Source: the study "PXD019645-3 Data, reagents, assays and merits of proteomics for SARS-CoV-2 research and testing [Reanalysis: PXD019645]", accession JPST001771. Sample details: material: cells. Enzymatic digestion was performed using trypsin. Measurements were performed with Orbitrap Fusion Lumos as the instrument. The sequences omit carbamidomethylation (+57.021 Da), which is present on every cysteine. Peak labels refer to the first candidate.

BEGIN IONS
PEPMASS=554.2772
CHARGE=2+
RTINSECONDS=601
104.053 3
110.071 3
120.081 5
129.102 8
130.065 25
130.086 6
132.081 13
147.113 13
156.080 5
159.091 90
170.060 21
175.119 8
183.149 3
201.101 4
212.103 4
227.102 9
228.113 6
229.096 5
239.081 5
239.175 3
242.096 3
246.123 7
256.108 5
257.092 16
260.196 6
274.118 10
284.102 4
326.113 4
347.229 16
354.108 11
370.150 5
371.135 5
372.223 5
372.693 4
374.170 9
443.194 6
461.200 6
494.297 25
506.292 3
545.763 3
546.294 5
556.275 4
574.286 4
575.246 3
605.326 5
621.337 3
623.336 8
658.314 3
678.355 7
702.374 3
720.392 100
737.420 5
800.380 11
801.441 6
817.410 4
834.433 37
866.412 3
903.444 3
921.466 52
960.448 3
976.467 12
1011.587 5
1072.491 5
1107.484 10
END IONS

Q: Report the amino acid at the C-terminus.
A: K = lysine.

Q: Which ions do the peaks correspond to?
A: 147.11 (y1) | 260.20 (y2) | 347.23 (y3) | 494.30 (y4) | 623.34 (y5) | 720.39 (y6) | 834.43 (y7) | 921.47 (y8) | 274.12 (b2) | 129.10 (y1-H2O) | 130.09 (y1-NH3) | 605.33 (y5-H2O) | 702.37 (y6-H2O) | 817.41 (y7-NH3) | 256.11 (b2-H2O) | 370.15 (b3-H2O) | 371.14 (b3-NH3) | 246.12 (a2) | 545.76 (precursor-NH3++) | 212.10 (internal-NP) | 227.10 (internal-PE) | 374.17 (internal-PEF) | 461.20 (internal-PEFS) | 574.29 (internal-PEFSL) | 120.08 (immonium F) | 159.09 (immonium W)

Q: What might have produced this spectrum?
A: WSNPEFSLK
Certainty: 99%

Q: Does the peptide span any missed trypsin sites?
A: Missed cleavages: none.

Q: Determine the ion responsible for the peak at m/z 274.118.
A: m/z 274.118 is due to b2, that is, the first 2 residues (WS), charge 1+.